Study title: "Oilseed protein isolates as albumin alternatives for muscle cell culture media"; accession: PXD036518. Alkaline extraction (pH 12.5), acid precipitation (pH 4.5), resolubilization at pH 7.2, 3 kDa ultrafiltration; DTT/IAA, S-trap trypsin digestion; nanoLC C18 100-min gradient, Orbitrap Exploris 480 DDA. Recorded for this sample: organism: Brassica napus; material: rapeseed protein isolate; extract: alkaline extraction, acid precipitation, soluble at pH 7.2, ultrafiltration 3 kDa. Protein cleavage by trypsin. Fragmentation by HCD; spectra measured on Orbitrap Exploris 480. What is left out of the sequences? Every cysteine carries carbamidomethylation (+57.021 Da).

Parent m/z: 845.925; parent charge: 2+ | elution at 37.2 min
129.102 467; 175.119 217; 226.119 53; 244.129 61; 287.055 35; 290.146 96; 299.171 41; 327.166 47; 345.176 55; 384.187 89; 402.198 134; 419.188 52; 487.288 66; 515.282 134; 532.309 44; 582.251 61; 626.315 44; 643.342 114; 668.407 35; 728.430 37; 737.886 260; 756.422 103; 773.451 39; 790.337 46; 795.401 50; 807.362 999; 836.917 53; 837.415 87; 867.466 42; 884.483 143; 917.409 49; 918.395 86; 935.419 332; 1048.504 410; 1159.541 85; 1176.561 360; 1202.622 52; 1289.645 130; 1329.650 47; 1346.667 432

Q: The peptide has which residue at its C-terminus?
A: It is arginine (R).

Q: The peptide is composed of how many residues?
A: A total of 14 residues.

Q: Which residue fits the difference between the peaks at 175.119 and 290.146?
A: A residue mass of 115.027, that of aspartate (D), matches the observed gap of 115.027.

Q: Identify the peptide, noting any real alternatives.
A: TDKGLQLQPQYEDR
Probability correct: 99%

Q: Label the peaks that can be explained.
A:
mz,ion
175.119,y1
290.146,y2
419.188,y3
582.251,y4
807.362,y6
935.419,y7
1048.504,y8
1176.561,y9
1289.645,y10
1346.667,y11
737.886,y12^2+
795.401,y13^2+
345.176,b3
402.198,b4
515.282,b5
643.342,b6
756.422,b7
884.483,b8
790.337,y6-17
917.409,y7-18
918.395,y7-17
1159.541,y9-17
1329.650,y11-17
327.166,b3-18
384.187,b4-18
626.315,b6-17
487.288,a5
728.430,a7
836.917,prec-18^2+
837.415,prec-17^2+
226.119,int QP
244.129,int DK
299.171,int GLQ

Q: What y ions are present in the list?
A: y1, y2, y3, y4, y6, y7, y8, y9, y10, y11, y12 and y13.

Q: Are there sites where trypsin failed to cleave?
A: It contains 1, located after K3.

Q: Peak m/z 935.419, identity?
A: Assignment for m/z 935.419: y7, i.e. the last 7 residues (QPQYEDR), charge 1+.

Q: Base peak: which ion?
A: The ion at m/z 807.362 is y6, corresponding to the last 6 residues (PQYEDR), charge 1+.